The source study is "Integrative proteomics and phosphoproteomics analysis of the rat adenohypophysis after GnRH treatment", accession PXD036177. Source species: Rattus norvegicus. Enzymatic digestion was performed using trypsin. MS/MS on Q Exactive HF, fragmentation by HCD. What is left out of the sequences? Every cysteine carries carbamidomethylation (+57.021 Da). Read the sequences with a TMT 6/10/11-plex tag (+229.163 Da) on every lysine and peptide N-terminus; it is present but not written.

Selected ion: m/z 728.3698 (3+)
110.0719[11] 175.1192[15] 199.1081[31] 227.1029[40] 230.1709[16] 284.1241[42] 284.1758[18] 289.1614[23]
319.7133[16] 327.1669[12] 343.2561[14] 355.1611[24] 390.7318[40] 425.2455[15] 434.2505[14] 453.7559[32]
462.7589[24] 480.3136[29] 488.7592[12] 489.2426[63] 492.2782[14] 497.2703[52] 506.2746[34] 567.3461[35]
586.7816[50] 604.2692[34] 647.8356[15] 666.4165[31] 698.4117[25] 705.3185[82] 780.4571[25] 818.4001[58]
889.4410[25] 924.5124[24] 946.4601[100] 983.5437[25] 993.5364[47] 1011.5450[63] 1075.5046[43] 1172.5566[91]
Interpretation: IHSVNSGSPEGALTDAENR
Conf.: firm, 99%
Could also be: nothing close
PTMs: only the fixed ones
Molecular formula: C87[13C]4H148N27[15N]O34
Monoisotopic mass: 2182.0817 Da
Precursor mass error: +2.7 ppm
Matched intensity: 94%
Bond coverage: 17 of 18
Residues the ladder does not order: A16-E17
Matched peaks: immonium H 110.07 | y1 175.12 | int PE-28 199.11 | int PE 227.10 | cleaved tag 230.17 | int PEG 284.12 | b3^2+ 284.18 | y2 289.16 | b1 343.26 | int PEGA 355.16 | b5^2+ 390.73 | b6-18^2+ 425.25 | b6^2+ 434.25 | b7-18^2+ 453.76 | b7^2+ 462.76 | b2 480.31 | y4 489.24 | b8-18^2+ 497.27 | b8^2+ 506.27 | b3 567.35 | y11^2+ 586.78 | y5 604.27 | b11^2+ 647.84 | b4 666.42 | y6 705.32 | b5 780.46 | y7 818.40 | y8 889.44 | b7 924.51 | y9 946.46 | a8 983.54 | b8-18 993.54 | b8 1011.55 | y10 1075.50 | y11 1172.56